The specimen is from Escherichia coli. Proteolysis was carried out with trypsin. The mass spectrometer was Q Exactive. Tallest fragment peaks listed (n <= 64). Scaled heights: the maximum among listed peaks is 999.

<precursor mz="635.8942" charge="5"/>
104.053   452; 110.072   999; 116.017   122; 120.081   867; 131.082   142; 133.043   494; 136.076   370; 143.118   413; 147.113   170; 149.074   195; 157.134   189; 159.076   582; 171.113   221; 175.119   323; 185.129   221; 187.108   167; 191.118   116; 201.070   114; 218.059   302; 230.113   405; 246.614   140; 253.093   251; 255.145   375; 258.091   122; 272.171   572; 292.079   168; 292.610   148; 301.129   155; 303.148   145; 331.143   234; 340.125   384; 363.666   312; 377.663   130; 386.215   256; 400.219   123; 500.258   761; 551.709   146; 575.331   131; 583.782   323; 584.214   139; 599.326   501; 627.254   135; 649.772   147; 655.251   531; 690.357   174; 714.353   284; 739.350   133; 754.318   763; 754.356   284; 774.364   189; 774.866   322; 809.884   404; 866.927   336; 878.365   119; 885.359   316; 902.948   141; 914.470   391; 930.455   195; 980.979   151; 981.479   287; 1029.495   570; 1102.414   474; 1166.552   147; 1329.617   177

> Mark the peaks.
175.119: y1, 272.171: y2, 386.215: y3, 500.258: y4, 599.326: y5, 714.353: y6, 914.470: y8, 1029.495: y9, 1166.552: y10, 583.782: y10^2+, 1329.617: y11, 774.364: y13^2+, 809.884: y14^2+, 930.455: y17^2+, 980.979: y18^2+, 340.125: b3, 584.214: b5, 292.610: b5^2+, 655.251: b6, 754.318: b7, 377.663: b7^2+, 885.359: b8, 1102.414: b10, 551.709: b10^2+, 255.145: y2-17, 649.772: b12-18^2+, 627.254: a6, 131.082: internal TG-28, 143.118: internal AV-28, 157.134: internal AL-28, 159.076: internal TG, 171.113: internal AV, 185.129: internal AL, 218.059: internal C(cam)G, 230.113: internal TGA, 253.093: internal HD, 292.079: internal MC(cam), 301.129: internal YH, 331.143: internal C(cam)GI, 104.053: immonium M, 110.072: immonium H, 120.081: immonium F, 133.043: immonium C(cam), 136.076: immonium Y, 774.866: y13^2+ M+1, 981.479: y18^2+ M+1

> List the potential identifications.
DSHPM(ox)AVMC(cam)GITGALAAFYHDSLDVNNPR (0.99)

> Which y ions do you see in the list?
y1, y2, y3, y4, y5, y6, y8, y9, y10, y11, y13, y14, y17 and y18.

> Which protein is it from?
Citrate synthase (gltA, P0ABH7), residues 128 to 156.